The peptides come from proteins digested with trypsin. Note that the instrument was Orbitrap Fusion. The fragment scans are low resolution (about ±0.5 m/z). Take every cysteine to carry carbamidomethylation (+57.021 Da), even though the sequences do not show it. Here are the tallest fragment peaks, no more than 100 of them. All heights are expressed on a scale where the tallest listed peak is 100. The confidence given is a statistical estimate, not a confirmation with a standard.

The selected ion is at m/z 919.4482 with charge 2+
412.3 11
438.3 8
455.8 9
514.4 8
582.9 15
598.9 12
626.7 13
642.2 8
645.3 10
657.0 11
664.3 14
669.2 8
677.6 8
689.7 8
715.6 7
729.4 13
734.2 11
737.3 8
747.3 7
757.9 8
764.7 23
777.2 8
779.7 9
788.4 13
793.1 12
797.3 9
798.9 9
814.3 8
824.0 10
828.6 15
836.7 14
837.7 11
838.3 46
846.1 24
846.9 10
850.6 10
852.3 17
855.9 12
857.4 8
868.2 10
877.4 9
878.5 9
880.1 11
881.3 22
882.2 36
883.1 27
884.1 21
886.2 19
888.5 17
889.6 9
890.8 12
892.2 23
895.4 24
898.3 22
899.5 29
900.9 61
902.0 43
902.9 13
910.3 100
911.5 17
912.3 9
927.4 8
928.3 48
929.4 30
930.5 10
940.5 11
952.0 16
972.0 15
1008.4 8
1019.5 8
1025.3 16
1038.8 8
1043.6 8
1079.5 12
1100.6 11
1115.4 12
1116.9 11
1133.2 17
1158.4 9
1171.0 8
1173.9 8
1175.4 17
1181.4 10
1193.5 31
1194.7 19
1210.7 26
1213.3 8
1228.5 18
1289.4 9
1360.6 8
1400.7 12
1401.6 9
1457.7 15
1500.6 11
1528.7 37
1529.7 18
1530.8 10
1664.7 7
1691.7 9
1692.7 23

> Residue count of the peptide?
Residues: 17.

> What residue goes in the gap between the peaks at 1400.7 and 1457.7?
The gap comes to 57.0. The residue that fits is glycine (G), residue mass 57.0.

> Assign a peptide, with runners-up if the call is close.
MLMLRPADGNETAGAYK - 0.99

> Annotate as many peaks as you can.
{"y(4)": 438.3, "b(5)": 645.3, "y(15)^2+": 797.3, "y(9)": 910.3, "b(8)": 928.3, "b(8) iso1": 929.4, "y(10)": 1025.3, "y(12)": 1193.5, "b(11)": 1228.5, "b(13)": 1400.7, "b(13) iso1": 1401.6, "b(14)": 1457.7, "b(15)": 1528.7, "b(15) iso1": 1529.7, "b(16)": 1691.7}

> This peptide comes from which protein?
transketolase (KP509_07G039000, A0A8T2UDM8), residues 570 to 586.

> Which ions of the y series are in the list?
y4, y9, y10, y12 and y15.